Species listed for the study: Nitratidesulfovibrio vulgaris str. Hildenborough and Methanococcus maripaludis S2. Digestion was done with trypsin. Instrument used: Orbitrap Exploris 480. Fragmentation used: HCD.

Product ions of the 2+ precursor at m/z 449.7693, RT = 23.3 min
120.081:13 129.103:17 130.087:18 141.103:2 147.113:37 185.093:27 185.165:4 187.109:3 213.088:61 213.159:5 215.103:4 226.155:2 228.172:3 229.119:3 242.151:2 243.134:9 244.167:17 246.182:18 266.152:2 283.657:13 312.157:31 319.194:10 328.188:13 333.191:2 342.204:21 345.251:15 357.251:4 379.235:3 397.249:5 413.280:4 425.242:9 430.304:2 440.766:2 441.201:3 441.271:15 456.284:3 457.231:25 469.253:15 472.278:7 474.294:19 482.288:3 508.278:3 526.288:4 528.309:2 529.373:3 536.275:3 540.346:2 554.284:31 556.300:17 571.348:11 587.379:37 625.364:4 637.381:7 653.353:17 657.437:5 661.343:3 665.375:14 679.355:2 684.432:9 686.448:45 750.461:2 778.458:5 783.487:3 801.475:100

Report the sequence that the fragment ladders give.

The precursor's neutral mass is 897.524 Da, given m/z 449.7693 and charge 2+.

y series from the C-terminal end, starting value H2O + H+ (19.018):
y1 147.113: +128.095 = K
y2 246.182: +99.069 = V
y3 345.251: +99.069 = V
y4 474.294: +129.043 = E
y5 587.379: +113.085 = L/I
y6 686.448: +99.069 = V
y7 801.475: +115.027 = D
Intact peptide (MH+) less the final y ion: 97.06 = P

Series: b; read from: N-terminus; start: a proton (1.007):
b2 213.088: +212.081 = a gap, perhaps D + P
b3 312.157: +99.069 = V
b4 425.242: +113.085 = L/I
b5 554.284: +129.042 = E
b6 653.353: +99.069 = V
The gap from the last b ion to the whole peptide (MH+, less water) is 227.17, which corresponds to a gap, perhaps K + V

Answer: the peptide is PDVIEVVK, with calculated mass 897.517 Da. Caveat: nothing in these steps tells L from I.

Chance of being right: 0.99
Peak identities: 801.475 y7, 213.088 b2, 686.448 y6, 147.113 y1, 587.379 y5, 554.284 b5, 312.157 b3, 185.093 a2, 457.231 int(DVIE), 342.204 int(VIE), 474.294 y4, 130.087 y1-NH3, 246.182 y2, 653.353 b6, 129.103 y1-H2O, 345.251 y3, 441.271 int(VIEV), 328.188 int(DVI), 425.242 b4, 243.134 int(IE), 397.249 a4, 213.159 int(VI), 185.165 int(VI-CO), 526.288 a5, 215.103 int(DV), 228.172 y2-H2O, 229.119 int(EV), 536.275 b5-H2O, 456.284 y4-H2O, 187.109 int(DV-CO), 440.766 precursor-H2O 2+